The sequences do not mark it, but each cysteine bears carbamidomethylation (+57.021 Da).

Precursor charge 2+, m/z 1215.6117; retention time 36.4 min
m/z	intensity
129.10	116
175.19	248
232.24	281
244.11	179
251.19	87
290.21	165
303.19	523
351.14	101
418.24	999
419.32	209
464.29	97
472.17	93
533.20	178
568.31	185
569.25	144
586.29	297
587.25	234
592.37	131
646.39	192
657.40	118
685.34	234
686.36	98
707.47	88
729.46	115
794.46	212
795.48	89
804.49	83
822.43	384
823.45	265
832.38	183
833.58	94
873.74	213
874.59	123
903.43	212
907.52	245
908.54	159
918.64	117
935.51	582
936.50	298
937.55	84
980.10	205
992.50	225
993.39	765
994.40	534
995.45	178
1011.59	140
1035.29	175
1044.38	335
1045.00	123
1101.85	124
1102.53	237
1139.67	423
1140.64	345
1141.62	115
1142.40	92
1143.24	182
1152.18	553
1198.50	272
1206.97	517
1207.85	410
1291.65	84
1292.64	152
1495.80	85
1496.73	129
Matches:
1) VEDKNVHIGPSDHVAWLDDRK | 99%
Calculated monoisotopic mass: 2429.2088 Da
Precursor error: +0.0 ppm
Explained intensity: 54%
Bonds covered: 15 of 20
Source protein: Inositol-3-phosphate synthase (ino1, A0R7G6)
Location: 260-280
Neutral mass: 2429.209 Da
Order not shown by the fragments: V1-E2, P10-D12, H13-V14, R20-K21
Labelled peaks:
mz,ion
303.19,y(2)
418.24,y(3)
533.20,y(4)
646.39,y(5)
832.38,y(6)
903.43,y(7)
1139.67,y(9)
1495.80,y(13)
873.74,y(15)^2
980.10,y(17)^2
1044.38,y(18)^2
1101.85,y(19)^2
472.17,b(4)
586.29,b(5)
685.34,b(6)
822.43,b(7)
935.51,b(8)
992.50,b(9)
1291.65,b(12)
129.10,y(1)-H2O
568.31,b(5)-H2O
804.49,b(7)-H2O
657.40,a(6)
794.46,a(7)
907.52,a(8)
1206.97,precursor-H2O^2
419.32,y(3) M+1
686.36,b(6) M+1
936.50,b(8) M+1
1140.64,y(9) M+1

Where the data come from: In terms of species, the sample is from Mycolicibacterium smegmatis. Conditions of this sample: material: whole cells; medium: Middlebrook 7H9; time: mid-exponential phase (OD600 0.8); genotype: nagA deletion mutant. Digestion: trypsin. Which instrument? Orbitrap Fusion. Fragment tolerance: 0.5 m/z.